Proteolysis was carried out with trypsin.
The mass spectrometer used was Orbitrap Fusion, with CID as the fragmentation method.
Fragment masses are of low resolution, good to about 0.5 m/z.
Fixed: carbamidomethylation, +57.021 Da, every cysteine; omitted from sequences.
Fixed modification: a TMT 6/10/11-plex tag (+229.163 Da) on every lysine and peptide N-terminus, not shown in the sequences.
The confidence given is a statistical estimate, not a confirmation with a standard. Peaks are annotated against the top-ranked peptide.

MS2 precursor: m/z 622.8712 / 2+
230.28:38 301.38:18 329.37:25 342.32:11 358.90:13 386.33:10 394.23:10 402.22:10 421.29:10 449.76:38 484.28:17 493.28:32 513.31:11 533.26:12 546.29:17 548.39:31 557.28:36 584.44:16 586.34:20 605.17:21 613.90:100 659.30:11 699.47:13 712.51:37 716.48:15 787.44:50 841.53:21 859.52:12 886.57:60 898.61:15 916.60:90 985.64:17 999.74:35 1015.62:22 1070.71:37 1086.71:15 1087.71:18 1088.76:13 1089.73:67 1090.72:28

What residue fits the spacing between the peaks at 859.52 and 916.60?
The peaks are 57.08 apart, matching glycine (G) with residue mass 57.02.

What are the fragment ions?
586.34 = y6, 699.47 = y7, 859.52 = y8, 916.60 = y9, 329.37 = b1, 386.33 = b2, 546.29 = b3, 659.30 = b4, 716.48 = b5, 787.44 = b6, 886.57 = b7, 999.74 = b8, 1070.71 = b9, 342.32 = y3-17, 301.38 = a1, 613.90 = precursor-18^2

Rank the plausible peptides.
VGCLGAVLAR
Confidence in the match: confident

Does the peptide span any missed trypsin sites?
It has none.

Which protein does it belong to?
E3 ubiquitin-protein ligase (PAPYR_3188, A0ABQ8UN07), residues 3696 to 3705; the same sequence is also encoded elsewhere (other genes: 1).

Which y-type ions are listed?
y6, y7, y8 and y9.

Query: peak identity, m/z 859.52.
The ion at m/z 859.52 is y8, corresponding to the last 8 residues (CLGAVLAR), charge 1+.